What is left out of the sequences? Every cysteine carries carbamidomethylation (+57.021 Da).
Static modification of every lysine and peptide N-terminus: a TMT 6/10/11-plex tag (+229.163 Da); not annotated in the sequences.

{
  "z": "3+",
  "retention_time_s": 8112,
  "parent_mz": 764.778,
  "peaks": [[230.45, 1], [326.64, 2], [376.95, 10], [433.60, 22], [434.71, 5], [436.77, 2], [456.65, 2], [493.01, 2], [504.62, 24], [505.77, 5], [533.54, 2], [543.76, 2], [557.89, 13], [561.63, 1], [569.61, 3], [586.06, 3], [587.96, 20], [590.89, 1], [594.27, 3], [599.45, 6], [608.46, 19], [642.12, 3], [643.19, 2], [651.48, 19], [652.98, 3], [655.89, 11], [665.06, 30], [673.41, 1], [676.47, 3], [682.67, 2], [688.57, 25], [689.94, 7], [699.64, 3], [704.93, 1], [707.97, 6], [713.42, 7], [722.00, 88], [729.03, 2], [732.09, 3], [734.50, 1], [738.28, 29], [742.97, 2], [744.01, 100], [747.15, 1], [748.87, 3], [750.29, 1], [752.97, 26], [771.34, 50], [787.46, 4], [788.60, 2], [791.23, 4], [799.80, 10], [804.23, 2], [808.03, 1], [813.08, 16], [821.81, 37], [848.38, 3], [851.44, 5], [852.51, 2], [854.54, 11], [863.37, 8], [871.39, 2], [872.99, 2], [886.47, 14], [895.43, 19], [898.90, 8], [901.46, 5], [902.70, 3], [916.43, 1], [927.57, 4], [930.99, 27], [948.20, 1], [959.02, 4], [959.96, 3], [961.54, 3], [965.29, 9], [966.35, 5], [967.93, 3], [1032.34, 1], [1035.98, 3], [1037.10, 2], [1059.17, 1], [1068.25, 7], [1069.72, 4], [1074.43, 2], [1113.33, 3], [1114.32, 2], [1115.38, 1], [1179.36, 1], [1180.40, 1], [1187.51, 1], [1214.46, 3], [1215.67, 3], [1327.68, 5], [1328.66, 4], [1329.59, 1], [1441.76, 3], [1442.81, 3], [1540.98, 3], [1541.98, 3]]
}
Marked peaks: 433.60 (y2 +GK) | 504.62 (y3 +A) | 651.48 (y4 +M[Oxidation]) | 376.95 (y5(2+) +T) | 851.44 (y6 +V) | 1441.76 (b10) | 1540.98 (b11 +V) | 771.34 (b11(2+)) | 821.81 (b12(2+) +T) | 895.43 (b13(2+) +M[Oxidation]) | 930.99 (b14(2+) +A) | 854.54 (b5-NH3) | 655.89 (b9-H2O(2+) or b9-NH3(2+)) | 886.47 (b13-H2O(2+) or b13-NH3(2+)) | 434.71 (y2 13C) | 505.77 (y3 13C) | 852.51 (y6 13C) | 1442.81 (b10 13C) | 1541.98 (b11 13C)
Interpretation: FRPLQLETINVTM[Oxidation]AGK
Confidence in the match: firm, 99%
Mods: oxidation on M13
Formula: C97[13C]8H176N24[15N]2O28S
Calculated mass: 2291.3077 Da
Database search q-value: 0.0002
Protein match: ATP-dependent DNA helicase Q1 (RECQL, P46063)
Position in protein: 92-107
Protein's organism: Homo sapiens
Measured neutral mass: 2291.312 Da

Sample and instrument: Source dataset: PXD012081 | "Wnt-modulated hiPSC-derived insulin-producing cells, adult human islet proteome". The sample is from Homo sapiens. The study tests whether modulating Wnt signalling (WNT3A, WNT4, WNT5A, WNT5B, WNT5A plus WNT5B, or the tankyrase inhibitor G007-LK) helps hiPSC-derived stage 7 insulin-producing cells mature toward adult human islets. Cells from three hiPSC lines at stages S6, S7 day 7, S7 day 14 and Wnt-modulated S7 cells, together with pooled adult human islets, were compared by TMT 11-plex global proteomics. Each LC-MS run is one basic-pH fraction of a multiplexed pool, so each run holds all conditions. Sample conditions: run type: fraction series; material: hiPSC-derived pancreatic endocrine cells and adult pancreatic islets (mixed in TMT pool); extract: basic pH reversed-phase peptide fraction. Peptides were produced with trypsin as the protease. Instrument and fragmentation method: Orbitrap Fusion, CID. Fragments were measured at unit resolution, so match them within 0.5 m/z.